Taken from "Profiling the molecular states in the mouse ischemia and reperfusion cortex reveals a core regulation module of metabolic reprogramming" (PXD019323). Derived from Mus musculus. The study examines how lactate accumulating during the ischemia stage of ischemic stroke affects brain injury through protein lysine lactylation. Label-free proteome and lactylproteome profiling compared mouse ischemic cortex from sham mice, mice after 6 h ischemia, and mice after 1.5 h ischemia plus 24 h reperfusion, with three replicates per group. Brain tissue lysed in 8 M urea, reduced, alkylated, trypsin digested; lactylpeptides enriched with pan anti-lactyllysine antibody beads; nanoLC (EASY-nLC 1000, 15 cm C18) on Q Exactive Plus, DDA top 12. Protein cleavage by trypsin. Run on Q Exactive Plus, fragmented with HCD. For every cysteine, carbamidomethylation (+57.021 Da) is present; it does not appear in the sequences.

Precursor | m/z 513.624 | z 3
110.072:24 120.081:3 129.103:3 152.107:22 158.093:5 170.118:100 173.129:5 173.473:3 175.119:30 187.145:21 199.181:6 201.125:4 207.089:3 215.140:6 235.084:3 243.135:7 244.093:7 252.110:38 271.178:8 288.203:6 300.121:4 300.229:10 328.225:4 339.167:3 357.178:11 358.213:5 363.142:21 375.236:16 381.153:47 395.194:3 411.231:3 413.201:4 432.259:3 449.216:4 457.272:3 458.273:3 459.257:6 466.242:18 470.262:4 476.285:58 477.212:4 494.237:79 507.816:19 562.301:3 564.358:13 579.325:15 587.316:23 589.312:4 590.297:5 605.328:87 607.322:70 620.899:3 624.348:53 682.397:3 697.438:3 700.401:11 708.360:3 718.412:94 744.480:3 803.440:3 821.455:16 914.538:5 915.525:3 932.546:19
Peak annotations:
| m/z | ion |
|---|---|
| 110.07 | imm. H |
| 158.09 | y1-NH3 |
| 173.13 | internal SI-CO |
| 175.12 | y1 |
| 201.13 | internal SI |
| 215.14 | internal EI-CO |
| 235.08 | b2-NH3 |
| 243.14 | internal EI |
| 244.09 | internal NE |
| 252.11 | b2 |
| 271.18 | y2-NH3 |
| 288.20 | y2 |
| 300.23 | internal IK(hib)-CO |
| 328.23 | internal IK(hib) |
| 339.17 | internal NEI-H2O |
| 357.18 | internal NEI |
| 358.21 | y3-NH3 |
| 363.14 | b3-H2O |
| 375.24 | y3 |
| 381.15 | b3 |
| 411.23 | b6++ |
| 458.27 | y4-H2O |
| 459.26 | y4-NH3 |
| 466.24 | a4 |
| 470.26 | internal NEII |
| 476.29 | y4 |
| 477.21 | b4-NH3 |
| 494.24 | b4 |
| 579.33 | a5 |
| 587.32 | y5-H2O |
| 589.31 | b5-H2O |
| 590.30 | b5-NH3 |
| 605.33 | y5 |
| 607.32 | b5 |
| 700.40 | y6-H2O |
| 718.41 | y6 |
| 803.44 | b6-H2O |
| 821.46 | b6 |
| 914.54 | y7-H2O |
| 915.53 | y7-NH3 |
| 932.55 | y7 |
Leading candidate: HNEIIK(hib)LETSIR - 0.90
Mods: hydroxyisobutyrylation on K6
Formula: C67H115N19O22
Theoretical neutral mass: 1537.8464 Da
Share of listed intensity explained: 73%
Protein: Syntaxin-1B (Stx1b, P61264)
Location: 198-209